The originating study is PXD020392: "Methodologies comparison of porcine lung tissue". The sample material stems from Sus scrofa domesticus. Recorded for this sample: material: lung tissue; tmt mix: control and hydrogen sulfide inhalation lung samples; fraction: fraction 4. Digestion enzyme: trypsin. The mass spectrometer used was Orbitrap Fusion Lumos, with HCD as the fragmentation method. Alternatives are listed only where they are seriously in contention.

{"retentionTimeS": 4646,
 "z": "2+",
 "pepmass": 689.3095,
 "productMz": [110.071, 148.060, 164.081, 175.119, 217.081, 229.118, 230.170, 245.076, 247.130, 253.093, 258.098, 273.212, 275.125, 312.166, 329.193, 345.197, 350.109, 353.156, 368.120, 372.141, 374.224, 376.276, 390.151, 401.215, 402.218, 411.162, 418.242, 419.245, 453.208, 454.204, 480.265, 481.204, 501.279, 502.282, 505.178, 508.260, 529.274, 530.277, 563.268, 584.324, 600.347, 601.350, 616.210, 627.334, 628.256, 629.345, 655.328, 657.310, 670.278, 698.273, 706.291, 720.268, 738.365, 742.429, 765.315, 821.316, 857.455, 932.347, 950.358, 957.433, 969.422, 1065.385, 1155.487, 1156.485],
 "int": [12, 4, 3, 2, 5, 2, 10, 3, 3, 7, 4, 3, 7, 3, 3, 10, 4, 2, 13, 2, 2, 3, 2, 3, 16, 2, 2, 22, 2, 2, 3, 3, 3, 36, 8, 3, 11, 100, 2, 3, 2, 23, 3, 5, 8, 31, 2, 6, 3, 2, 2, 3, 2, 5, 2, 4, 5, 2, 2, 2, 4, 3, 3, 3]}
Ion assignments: [(175.12, "y1 +R"), (329.19, "y3 +PG"), (345.20, "b1 +[+229.1629]-D"), (508.26, "b2 +Y"), (655.33, "b3 +F"), (312.17, "y3-NH3"), (969.42, "y8-CH4SO"), (738.37, "b4-CH4SO"), (480.27, "a2"), (627.33, "a3"), (657.31, "precursor-CH4SO(2+)"), (230.17, "intact tag")]
Sequences that fit:
* [+229.1629]-DYFM[+15.9949]SC[+57.0215]PGR | 90%
Modifications: a TMT 6/10/11-plex tag on the N-terminus, oxidation on M4 and carbamidomethylation on C6
Molecular formula: C56[13C]4H89N14[15N]O18S2
Bond coverage: 5 of 8
Source protein: Hemopexin (HPX, P50828)
Position in protein: 227-235
Order not shown by the fragments: M4-C6, P7-G8